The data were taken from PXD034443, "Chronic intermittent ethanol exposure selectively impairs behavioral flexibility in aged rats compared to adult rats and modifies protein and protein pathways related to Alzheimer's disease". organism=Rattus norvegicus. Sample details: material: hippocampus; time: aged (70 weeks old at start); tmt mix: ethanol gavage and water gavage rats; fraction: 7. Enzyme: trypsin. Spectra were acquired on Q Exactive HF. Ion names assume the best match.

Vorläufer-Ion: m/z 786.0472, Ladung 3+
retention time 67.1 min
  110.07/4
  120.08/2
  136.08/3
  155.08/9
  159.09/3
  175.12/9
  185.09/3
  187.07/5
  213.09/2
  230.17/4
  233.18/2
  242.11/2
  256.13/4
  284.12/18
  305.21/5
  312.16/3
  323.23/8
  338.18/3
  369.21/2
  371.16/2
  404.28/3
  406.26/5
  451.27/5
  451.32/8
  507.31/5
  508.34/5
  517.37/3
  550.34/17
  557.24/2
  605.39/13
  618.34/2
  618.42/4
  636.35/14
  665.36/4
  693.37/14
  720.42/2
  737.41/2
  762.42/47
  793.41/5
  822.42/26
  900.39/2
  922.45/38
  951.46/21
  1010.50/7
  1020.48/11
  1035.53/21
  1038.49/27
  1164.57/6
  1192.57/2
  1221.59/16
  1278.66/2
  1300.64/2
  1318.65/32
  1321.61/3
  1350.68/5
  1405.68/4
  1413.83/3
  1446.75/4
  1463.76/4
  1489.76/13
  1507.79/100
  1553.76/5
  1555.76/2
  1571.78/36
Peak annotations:
175.12 y1+ +R
338.18 y2+ +Y
451.27 y3+ +L
550.34 y4+ +V
665.36 y5+ +D
762.42 y6+ +P
922.45 y7+ +C[Carbamidomethyl]
1035.53 y8+ +L
1164.57 y9+ +E
1221.59 y10+ +G
1318.65 y11+ +P
1405.68 y12+ +S
406.26 b1+ +[TMTpro]-T
507.31 b2+ +T
636.35 b3+ +E
693.37 b4+ +G
822.42 b5+ +E
951.46 b6+ +E
1038.49 b7+ +S
1192.57 b9+ +PG
1321.61 b10+ +E
1300.64 y11-H2O+
618.34 b3-H2O+
1020.48 b7-H2O+
1010.50 a7+
155.08 int. PG
185.09 int. SP
187.07 int. EG
213.09 int. PD
242.11 int. SPG
284.12 int. PGE
312.16 int. PDV
371.16 int. ESPG
557.24 int. PGELC[Carbamidomethyl]
136.08 imm(Y)
305.21 cleaved tag
Top candidate: [TMTpro]-TTEGEESPGELC[Carbamidomethyl]PDVLYR 99%
Elemental formula: C94[13C]7H159N23[15N]2O37S
Monoisotopic mass: 2355.1225 Da
Intensity explained: 61%
Backbone bonds with an ion: 17 of 17
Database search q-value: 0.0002
From protein: Protein misato homolog 1 (Msto1, A6J6B0)
Residues: 35-52
Neutral mass: 2355.120 Da
Stretches of unproven order: none